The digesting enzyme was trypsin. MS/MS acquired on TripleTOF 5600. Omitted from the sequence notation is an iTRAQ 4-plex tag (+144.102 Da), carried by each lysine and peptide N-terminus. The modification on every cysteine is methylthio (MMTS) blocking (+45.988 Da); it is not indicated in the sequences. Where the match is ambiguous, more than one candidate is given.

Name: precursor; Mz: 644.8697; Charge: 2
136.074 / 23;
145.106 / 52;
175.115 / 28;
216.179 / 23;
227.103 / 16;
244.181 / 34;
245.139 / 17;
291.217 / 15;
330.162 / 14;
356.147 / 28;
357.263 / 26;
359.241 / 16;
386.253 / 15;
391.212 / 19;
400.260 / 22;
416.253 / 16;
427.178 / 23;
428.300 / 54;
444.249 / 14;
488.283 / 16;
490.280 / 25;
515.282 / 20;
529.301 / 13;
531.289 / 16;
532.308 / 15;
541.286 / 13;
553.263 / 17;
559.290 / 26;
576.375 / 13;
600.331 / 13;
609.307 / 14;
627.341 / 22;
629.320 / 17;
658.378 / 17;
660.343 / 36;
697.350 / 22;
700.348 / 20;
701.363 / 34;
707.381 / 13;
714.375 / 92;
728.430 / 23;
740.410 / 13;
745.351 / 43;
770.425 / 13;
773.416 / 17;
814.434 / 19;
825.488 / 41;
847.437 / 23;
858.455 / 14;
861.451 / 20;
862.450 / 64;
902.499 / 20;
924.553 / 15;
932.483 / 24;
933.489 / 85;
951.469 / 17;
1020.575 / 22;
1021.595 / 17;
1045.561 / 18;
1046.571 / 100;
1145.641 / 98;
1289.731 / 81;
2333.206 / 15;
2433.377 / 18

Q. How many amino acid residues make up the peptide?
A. Length: 10 residues.

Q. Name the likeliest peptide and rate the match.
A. VIAFPEEALR, probability 99%

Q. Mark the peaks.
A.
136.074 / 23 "n/a";
145.106 / 52 "n/a";
175.115 / 28 "y1";
216.179 / 23 "a1";
227.103 / 16 "n/a";
244.181 / 34 "b1";
245.139 / 17 "n/a";
291.217 / 15 "n/a";
330.162 / 14 "n/a";
356.147 / 28 "internal PEE";
357.263 / 26 "b2";
359.241 / 16 "y3";
386.253 / 15 "n/a";
391.212 / 19 "n/a";
400.260 / 22 "n/a";
416.253 / 16 "n/a";
427.178 / 23 "n/a";
428.300 / 54 "b3";
444.249 / 14 "n/a";
488.283 / 16 "y4";
490.280 / 25 "n/a";
515.282 / 20 "n/a";
529.301 / 13 "n/a";
531.289 / 16 "n/a";
532.308 / 15 "n/a";
541.286 / 13 "n/a";
553.263 / 17 "n/a";
559.290 / 26 "n/a";
576.375 / 13 "n/a";
600.331 / 13 "n/a";
609.307 / 14 "n/a";
627.341 / 22 "n/a";
629.320 / 17 "n/a";
658.378 / 17 "n/a";
660.343 / 36 "n/a";
697.350 / 22 "y6-NH3";
700.348 / 20 "n/a";
701.363 / 34 "n/a";
707.381 / 13 "n/a";
714.375 / 92 "y6";
728.430 / 23 "n/a";
740.410 / 13 "n/a";
745.351 / 43 "n/a";
770.425 / 13 "n/a";
773.416 / 17 "n/a";
814.434 / 19 "n/a";
825.488 / 41 "n/a";
847.437 / 23 "n/a";
858.455 / 14 "n/a";
861.451 / 20 "y7";
862.450 / 64 "n/a";
902.499 / 20 "n/a";
924.553 / 15 "n/a";
932.483 / 24 "y8";
933.489 / 85 "n/a";
951.469 / 17 "n/a";
1020.575 / 22 "n/a";
1021.595 / 17 "n/a";
1045.561 / 18 "y9";
1046.571 / 100 "n/a";
1145.641 / 98 "n/a";
1289.731 / 81 "n/a";
2333.206 / 15 "n/a";
2433.377 / 18 "n/a"

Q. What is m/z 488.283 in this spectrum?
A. That's y4 at m/z 488.283, in other words the last 4 residues (EALR), charge 1+.

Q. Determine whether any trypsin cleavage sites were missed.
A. Zero missed sites.

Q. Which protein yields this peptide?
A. Imidazole glycerol phosphate synthase subunit HisH (hisH, A0A2W1KP08), residues 110 to 119.

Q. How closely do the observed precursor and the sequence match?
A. A theoretical m/z of 644.8727 puts the error at -4.7 ppm.